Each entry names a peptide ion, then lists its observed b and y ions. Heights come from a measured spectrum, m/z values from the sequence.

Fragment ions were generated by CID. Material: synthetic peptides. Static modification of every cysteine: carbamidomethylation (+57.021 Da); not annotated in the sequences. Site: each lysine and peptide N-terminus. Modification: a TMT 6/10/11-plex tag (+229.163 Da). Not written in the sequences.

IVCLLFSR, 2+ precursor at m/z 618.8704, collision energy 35
175.119 30 y1+
262.151 40 y2+
343.254 480 b1+
398.213 10 y6++
409.219 100 y3+
442.323 240 b2+
447.747 30 y7++
522.303 120 y4+
602.353 410 b3+
635.388 110 y5+
715.437 629 b4+
795.418 390 y6+
828.521 959 b5+
894.487 999 y7+
975.590 330 b6+
1062.622 200 b7+

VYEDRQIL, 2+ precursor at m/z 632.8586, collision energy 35
245.186 30 y2+
329.239 300 b1+
373.245 10 y3+
446.740 619 b5++
492.302 210 b2+
510.769 559 b6++
529.346 849 y4+
567.311 669 b7++
621.345 609 b3+
644.373 490 y5+
736.371 999 b4+
773.415 80 y6+
892.473 110 b5+
936.479 519 y7+

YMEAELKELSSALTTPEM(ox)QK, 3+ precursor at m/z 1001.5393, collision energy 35
376.276 200 y1+
489.760 80 y6++
504.334 120 y2+
651.370 80 y3+
653.317 120 b3+
662.373 200 b7++
675.860 40 y10++
724.354 40 b4+
726.894 280 b8++
783.436 360 b9++
826.952 200 b10++
853.396 120 b5+
870.468 440 b11++
877.465 599 y5+
905.987 719 b12++
962.529 999 b13++
966.480 200 b6+
978.513 360 y6+
1013.053 120 b14++
1019.069 40 y14++
1063.576 240 b15++
1075.611 80 y15++
1079.560 240 y7+
1175.651 80 y17++
1176.624 120 b17++
1192.645 160 y8+
1240.172 80 y18++
1250.142 80 b18++
1263.682 80 y9+
1305.692 120 y19++
1314.171 40 b19++
1323.738 40 b7+
1350.714 40 y10+
1437.746 80 y11+

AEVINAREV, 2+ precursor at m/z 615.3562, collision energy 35
301.207 150 b1+
403.230 50 y3+
430.250 480 b2+
474.267 90 y4+
492.295 999 b7++
529.318 539 b3+
556.817 370 b8++
588.310 120 y5+
642.402 460 b4+
701.394 240 y6+
756.445 400 b5+
800.462 410 y7+
827.482 270 b6+
929.505 300 y8+

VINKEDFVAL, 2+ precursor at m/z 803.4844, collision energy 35
329.239 40 b1+
442.323 30 b2+
521.837 50 b5++
556.366 20 b3+
579.350 999 b6++
639.369 30 y9++
652.884 300 b7++
693.345 20 y6+
702.419 779 b8++
737.937 500 b9++
1050.603 20 y7+
1157.693 20 b6+
1164.646 30 y8+
1277.730 50 y9+

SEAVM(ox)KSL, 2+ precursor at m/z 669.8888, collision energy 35
317.202 150 b1+
446.245 440 b2+
447.270 110 y6++
511.791 20 y7++
517.282 220 b3+
560.825 460 b6++
576.392 210 y3+
604.341 999 b7++
616.350 430 b4+
723.427 150 y4+
763.386 80 b5+
822.496 110 y5+
893.533 280 y6+
1022.575 90 y7+
1120.644 150 b6+

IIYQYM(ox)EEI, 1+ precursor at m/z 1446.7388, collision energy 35
456.338 140 b2+
619.402 250 b3+
747.460 529 b4+
910.524 719 b5+
991.408 50 y7+
1057.559 260 b6+
1104.492 70 y8+
1186.602 440 b7+
1315.644 999 b8+

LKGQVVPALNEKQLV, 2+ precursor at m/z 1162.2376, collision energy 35
700.512 150 b2+
716.487 150 y4+
757.534 60 b3+
804.498 10 b11++
845.529 60 y5+
885.592 290 b4+
959.572 130 y6+
983.127 270 b12++
984.661 509 b5+
991.114 290 y14++
1047.156 490 b13++
1072.656 80 y7+
1083.729 999 b6+
1103.698 370 b14++
1143.693 30 y8+
1180.782 10 b7+
1240.746 879 y9+
1251.819 90 b8+
1339.815 200 y10+
1364.903 80 b9+
1438.883 80 y11+
1478.946 70 b10+
1566.942 20 y12+
1607.989 130 b11+
1623.963 130 y13+
1981.221 30 y14+

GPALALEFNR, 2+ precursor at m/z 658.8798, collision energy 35
287.192 170 b1+
289.162 10 y2+
384.244 30 b2+
436.230 529 y3+
455.282 150 b3+
565.273 80 y4+
568.366 380 b4+
639.403 579 b5+
678.357 120 y5+
749.394 270 y6+
752.487 440 b6+
862.478 150 y7+
881.529 999 b7+
933.515 40 y8+
1028.598 190 b8+
1030.568 480 y9+
1142.641 280 b9+

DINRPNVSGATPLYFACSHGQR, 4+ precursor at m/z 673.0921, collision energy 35
249.133 10 y4++
303.178 10 y2+
345.197 60 b1+
360.199 70 y3+
364.716 30 b4++
372.664 20 y6++
408.182 50 y7++
445.880 30 y11+++
458.281 20 b2+
470.264 10 b6++
479.563 20 y12+++
481.717 100 y8++
497.258 70 y4+
503.242 10 y13+++
519.798 10 b7++
551.260 10 y15+++
563.314 110 b8++
572.324 30 b3+
584.290 130 y5+
591.825 60 b9++
619.790 20 y10++
627.344 140 b10++
654.648 30 y18+++
677.867 180 b11++
706.681 20 y19+++
718.841 20 y12++
726.394 50 b12++
728.425 30 b4+
744.321 230 y6+
754.359 30 y13++
777.390 40 b19+++
782.390 100 y21+++
782.936 999 b13++
796.397 80 b20+++
815.358 250 y7+
825.478 20 b5+
826.386 30 y15++
839.083 110 b21+++
864.468 589 b14++
932.942 20 y17++
938.002 100 b15++
939.521 50 b6+
962.426 160 y8+
973.520 90 b16++
981.468 20 y18++
1053.536 20 b17++
1097.052 10 b18++
1125.621 60 b8+

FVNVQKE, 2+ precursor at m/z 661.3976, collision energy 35
377.239 460 b1+
473.282 30 y6++
476.307 380 b2+
505.318 290 y2+
587.871 999 b6++
590.350 320 b3+
633.377 490 y3+
689.418 240 b4+
732.445 230 y4+
817.477 190 b5+
846.488 659 y5+
945.557 579 y6+

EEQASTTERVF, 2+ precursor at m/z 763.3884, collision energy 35
265.155 10 y2+
359.213 130 b1+
420.217 10 y7++
421.256 140 y3+
455.735 10 y8++
488.255 210 b2+
550.298 40 y4+
584.286 20 y10++
616.314 180 b3+
631.315 999 b9++
651.346 40 y5+
680.849 500 b10++
687.351 170 b4+
752.394 30 y6+
774.383 90 b5+
839.426 100 y7+
875.431 110 b6+
910.463 120 y8+
976.478 70 b7+
1038.521 170 y9+
1105.521 180 b8+
1167.564 130 y10+

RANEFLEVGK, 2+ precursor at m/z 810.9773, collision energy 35
376.276 260 y1+
386.271 180 b1+
387.750 40 y5++
424.235 20 b5++
433.297 599 y2+
457.308 60 b2+
480.777 10 b6++
532.366 859 y3+
545.298 110 b7++
571.351 210 b3+
594.832 30 b8++
618.345 20 y9++
623.343 30 b9++
661.408 310 y4+
700.394 519 b4+
774.492 270 y5+
847.462 140 b5+
921.561 839 y6+
960.546 260 b6+
1050.603 100 y7+
1089.589 999 b7+
1164.646 120 y8+
1188.657 290 b8+
1235.683 430 y9+
1245.679 180 b9+